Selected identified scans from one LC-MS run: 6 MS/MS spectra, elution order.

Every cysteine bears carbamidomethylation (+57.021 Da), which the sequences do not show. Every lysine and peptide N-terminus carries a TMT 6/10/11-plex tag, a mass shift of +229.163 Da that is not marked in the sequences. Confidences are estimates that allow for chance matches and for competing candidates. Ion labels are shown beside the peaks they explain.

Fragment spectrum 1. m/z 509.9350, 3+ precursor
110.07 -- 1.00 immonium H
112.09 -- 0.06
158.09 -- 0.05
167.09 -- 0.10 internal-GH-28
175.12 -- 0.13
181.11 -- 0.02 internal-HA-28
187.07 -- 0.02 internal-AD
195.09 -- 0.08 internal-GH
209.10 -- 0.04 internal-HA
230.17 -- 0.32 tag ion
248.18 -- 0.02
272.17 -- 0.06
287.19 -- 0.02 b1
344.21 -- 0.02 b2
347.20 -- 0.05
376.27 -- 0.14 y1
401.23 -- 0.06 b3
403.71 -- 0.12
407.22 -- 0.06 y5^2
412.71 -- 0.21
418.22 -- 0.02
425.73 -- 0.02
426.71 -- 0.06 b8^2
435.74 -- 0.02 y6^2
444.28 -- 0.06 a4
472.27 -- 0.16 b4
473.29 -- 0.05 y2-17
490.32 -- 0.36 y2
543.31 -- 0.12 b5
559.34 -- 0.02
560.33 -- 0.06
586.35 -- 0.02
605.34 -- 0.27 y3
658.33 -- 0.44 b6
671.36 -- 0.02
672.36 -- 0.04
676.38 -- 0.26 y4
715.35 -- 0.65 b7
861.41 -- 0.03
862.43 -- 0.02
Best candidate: GGGAADGHAN[Deamidated]NK, probability 99%

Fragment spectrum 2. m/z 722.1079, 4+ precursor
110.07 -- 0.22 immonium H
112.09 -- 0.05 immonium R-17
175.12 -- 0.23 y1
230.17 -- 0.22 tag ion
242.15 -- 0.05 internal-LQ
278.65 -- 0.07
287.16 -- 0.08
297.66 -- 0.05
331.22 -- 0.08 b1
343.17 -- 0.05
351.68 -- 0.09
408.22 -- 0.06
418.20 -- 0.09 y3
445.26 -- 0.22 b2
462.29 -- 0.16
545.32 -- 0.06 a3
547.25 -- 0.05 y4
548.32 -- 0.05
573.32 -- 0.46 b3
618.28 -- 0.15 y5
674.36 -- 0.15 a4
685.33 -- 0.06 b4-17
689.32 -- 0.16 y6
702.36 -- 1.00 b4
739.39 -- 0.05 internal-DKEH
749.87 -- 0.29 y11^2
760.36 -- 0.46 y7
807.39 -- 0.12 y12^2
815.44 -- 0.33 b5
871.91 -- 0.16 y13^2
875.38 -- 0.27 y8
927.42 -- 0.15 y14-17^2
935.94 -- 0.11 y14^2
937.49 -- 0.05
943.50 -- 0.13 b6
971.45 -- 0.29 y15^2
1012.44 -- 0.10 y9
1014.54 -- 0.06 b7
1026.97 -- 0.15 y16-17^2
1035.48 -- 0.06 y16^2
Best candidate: TNQELQAQEDKEHDAAAENER picked at isotope +1, probability 99%

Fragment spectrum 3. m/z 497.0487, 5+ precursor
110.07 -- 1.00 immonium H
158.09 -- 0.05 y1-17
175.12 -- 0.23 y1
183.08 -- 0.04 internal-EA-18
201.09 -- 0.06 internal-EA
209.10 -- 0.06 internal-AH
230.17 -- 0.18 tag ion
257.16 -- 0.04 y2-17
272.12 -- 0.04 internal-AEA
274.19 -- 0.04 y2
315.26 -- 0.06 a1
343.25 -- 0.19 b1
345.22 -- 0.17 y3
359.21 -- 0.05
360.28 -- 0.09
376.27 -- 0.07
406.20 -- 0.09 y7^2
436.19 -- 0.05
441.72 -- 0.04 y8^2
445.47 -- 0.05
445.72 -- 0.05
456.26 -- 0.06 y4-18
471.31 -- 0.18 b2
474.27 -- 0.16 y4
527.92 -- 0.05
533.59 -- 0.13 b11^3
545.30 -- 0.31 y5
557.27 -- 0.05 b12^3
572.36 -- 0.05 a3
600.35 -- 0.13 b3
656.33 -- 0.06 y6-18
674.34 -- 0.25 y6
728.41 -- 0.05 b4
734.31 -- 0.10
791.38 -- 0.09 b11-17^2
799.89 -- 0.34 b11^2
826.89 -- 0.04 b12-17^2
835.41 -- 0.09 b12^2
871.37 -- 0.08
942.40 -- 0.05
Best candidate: LQEQHFRDEADAHEAEAVR picked at isotope +1, probability 99%

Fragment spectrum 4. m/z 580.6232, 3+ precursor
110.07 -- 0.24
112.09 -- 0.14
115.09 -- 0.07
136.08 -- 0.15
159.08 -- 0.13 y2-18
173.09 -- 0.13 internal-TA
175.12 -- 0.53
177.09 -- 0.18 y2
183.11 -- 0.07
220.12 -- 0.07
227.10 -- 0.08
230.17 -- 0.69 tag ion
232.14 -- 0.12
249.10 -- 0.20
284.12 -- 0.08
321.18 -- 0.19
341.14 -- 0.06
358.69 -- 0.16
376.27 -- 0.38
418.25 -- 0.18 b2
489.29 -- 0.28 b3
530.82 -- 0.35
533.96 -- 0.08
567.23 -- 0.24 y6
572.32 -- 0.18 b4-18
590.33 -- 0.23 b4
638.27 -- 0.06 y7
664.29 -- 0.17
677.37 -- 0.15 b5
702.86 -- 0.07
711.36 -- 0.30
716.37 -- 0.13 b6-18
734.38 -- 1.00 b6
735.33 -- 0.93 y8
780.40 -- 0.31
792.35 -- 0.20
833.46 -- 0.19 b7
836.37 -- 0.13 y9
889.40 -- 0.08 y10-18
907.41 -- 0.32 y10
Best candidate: STATSGVATPAPEAASA and a sodium ion in place of a proton (+21.982 Da), position not fixed by the fragments, probability 90%

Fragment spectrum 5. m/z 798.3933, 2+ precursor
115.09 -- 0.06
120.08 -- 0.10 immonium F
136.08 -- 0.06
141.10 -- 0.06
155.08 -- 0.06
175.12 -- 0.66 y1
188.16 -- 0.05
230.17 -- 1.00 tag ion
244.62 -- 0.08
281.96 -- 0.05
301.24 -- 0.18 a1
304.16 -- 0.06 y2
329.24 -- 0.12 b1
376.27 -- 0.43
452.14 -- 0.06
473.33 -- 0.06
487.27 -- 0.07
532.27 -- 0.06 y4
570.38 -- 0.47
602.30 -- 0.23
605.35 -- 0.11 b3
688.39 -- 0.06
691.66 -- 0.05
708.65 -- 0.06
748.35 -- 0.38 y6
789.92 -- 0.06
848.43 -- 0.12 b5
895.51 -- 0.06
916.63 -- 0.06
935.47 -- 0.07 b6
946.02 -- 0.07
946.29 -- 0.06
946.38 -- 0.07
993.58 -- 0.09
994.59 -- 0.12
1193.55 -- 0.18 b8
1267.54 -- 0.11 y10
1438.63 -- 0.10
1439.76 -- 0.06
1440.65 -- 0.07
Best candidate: VFEQDSEEVQ[Deamidated]R, probability 99%

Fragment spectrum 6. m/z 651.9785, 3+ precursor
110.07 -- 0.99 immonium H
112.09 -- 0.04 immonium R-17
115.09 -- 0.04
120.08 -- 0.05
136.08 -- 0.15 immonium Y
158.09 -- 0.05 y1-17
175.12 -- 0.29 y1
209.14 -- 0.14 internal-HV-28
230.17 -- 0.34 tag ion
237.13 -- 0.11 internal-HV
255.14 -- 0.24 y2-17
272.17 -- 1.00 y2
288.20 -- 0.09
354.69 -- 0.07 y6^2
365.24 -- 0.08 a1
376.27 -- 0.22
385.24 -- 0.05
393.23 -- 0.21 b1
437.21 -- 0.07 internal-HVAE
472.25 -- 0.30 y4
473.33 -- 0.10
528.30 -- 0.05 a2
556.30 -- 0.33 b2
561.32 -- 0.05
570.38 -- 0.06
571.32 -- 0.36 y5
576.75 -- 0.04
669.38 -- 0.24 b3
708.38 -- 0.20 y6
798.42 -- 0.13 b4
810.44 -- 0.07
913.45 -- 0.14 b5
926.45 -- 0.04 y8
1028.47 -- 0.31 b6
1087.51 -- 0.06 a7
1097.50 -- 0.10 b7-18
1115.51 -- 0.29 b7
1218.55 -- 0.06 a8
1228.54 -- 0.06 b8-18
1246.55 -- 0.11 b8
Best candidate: YYLEDDSMHVAEPR, probability 99%

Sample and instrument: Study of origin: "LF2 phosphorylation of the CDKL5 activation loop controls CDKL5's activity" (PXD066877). Sample species: Chlamydomonas reinhardtii. Flagella proteins separated by SDS-PAGE, in-gel trypsin digestion, TMT 6-plex labelling, high-pH reversed-phase fractionation (8 fractions) or Fe-NTA phosphopeptide enrichment; nanoLC C18 on Q Exactive Plus or Orbitrap Fusion. Recorded for this sample: method: TMT 6-plex, Q Exactive Plus. Protease for the digest: trypsin. Fragmentation was carried out by HCD.